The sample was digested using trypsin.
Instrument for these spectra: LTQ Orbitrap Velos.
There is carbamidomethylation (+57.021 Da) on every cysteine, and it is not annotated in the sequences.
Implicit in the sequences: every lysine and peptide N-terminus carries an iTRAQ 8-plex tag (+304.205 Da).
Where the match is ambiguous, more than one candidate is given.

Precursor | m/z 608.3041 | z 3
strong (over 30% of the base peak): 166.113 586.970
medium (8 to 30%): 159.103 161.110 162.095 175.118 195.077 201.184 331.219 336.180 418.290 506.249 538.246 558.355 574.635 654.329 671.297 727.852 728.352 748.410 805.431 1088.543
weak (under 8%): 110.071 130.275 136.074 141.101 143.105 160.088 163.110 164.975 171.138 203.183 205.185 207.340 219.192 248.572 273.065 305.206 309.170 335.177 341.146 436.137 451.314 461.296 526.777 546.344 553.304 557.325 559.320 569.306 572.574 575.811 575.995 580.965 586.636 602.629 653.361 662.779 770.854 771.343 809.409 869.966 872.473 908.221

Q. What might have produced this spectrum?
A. LQSDGM[Oxidation]AEPQDRR
Est. probability: 0.99

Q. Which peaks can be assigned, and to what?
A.
y2^2	166.113
y1	175.118
y2	331.219
y5^2	336.180
int(PQD)	341.146
b1	418.290
y9-64^2	506.249
y9^2	538.246
b2	546.344
prec-64^3	586.970
prec-17^3	602.629
y5-17	654.329
b4	748.410
b5	805.431
b8-64	1088.543

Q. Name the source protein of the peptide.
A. Uncharacterized protein (PTTT1_LOCUS37178, A0A8J9X4U8), residues 141 to 153.

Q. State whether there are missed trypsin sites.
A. The sequence shows 1: after R12.